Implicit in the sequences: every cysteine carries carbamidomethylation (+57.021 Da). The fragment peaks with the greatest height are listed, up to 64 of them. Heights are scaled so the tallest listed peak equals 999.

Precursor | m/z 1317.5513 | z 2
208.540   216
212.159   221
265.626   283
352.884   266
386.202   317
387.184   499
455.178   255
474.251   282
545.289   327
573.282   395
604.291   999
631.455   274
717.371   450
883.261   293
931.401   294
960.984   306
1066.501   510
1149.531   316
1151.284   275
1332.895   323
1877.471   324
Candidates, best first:
1) KSDEINDEGTNSM[+15.9949]MSDFIAEQEK | 35%
2) KSDEINDEGTNSMM[+15.9949]SDFIAEQEK | 25%
3) other | 40%
Measured neutral mass: 2633.088 Da
Peaks accounted for for the first candidate:
208.540   216 "?"
212.159   221 "?"
265.626   283 "?"
352.884   266 "?"
386.202   317 "y3-H2O"
387.184   499 "y3-NH3"
455.178   255 "?"
474.251   282 "?"
545.289   327 "a5"
573.282   395 "b5"
604.291   999 "y5"
631.455   274 "?"
717.371   450 "y6"
883.261   293 "?"
931.401   294 "b8"
960.984   306 "?"
1066.501   510 "y9"
1149.531   316 "?"
1151.284   275 "?"
1332.895   323 "?"
1877.471   324 "?"

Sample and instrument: The biological source of the sample is Flavobacterium johnsoniae UW101. Recorded for this sample: strain: UW101; material: soluble fraction; extract: SDS-PAGE gel bands, trypsin digest. Protease used: trypsin. These spectra were measured on Orbitrap Fusion Lumos.